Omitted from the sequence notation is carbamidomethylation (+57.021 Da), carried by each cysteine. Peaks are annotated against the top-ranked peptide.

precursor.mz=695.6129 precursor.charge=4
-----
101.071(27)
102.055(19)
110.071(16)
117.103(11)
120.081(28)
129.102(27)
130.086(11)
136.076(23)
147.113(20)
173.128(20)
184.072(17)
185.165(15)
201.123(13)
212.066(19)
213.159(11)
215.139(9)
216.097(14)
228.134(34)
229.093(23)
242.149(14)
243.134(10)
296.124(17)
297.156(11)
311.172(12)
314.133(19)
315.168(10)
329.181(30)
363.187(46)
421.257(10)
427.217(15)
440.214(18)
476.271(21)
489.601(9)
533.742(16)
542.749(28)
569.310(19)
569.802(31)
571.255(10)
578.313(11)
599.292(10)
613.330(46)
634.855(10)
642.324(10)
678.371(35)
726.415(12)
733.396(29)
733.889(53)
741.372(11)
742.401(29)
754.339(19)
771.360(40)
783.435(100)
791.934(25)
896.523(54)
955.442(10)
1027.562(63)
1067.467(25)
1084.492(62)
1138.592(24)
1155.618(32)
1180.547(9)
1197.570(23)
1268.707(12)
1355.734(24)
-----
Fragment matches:
101.071 imm Q
102.055 imm E
110.071 imm H
129.102 y1-H2O
130.086 y1-NH3
147.113 y1
173.128 int(SL-CO)
185.165 int(IV-CO)
201.123 int(SL)
212.066 b2-NH3
213.159 int(IV)
215.139 int(IE-CO)
216.097 int(QS)
228.134 int(VQ)
229.093 b2
242.149 int(LQ)
243.134 int(IE)
296.124 int(EPS-H2O)
297.156 int(VQS-H2O)
311.172 int(QSL-H2O)
314.133 int(EPS)
315.168 int(VQS)
329.181 int(QSL)
363.187 y3
421.257 int(LGLH)
427.217 int(IEPS)
476.271 y4
533.742 b10-H2O++
542.749 b10++
569.310 y10-H2O++
569.802 y10-NH3++
578.313 y10++
599.292 b11++
613.330 y5
634.855 y11++
642.324 b6
678.371 y12++
726.415 y6
733.396 y13-H2O++
733.889 y13-NH3++
742.401 y13++
754.339 b7-NH3
771.360 b7
783.435 y7
791.934 y14++
896.523 y8
955.442 b9
1027.562 y9
1067.467 b10-NH3
1084.492 b10
1138.592 y10-NH3
1155.618 y10
1180.547 b11-NH3
1197.570 b11
1268.707 y11
1355.734 y12
Proposed sequence: NNDGKIEPSEIVQSLQMLGLHISEK (confident, 99%)
Monoisotopic mass: 2778.4222 Da
Mass error: +0.1 ppm
Explained intensity: 91%
From protein: Mitochondrial adenyl nucleotide antiporter SLC25A24 (Slc25a24, Q8BMD8)
Measured neutral mass: 2778.422 Da
Order taken from the database: D3-I6, P8-S9, S23-E24

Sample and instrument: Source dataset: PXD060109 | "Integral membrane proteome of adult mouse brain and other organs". The sample was obtained from Mus musculus. Sample details: genotype: wild type; material: bladder; extract: integral membrane fraction (carbonate-extracted); time: adult. Protease for the digest: trypsin.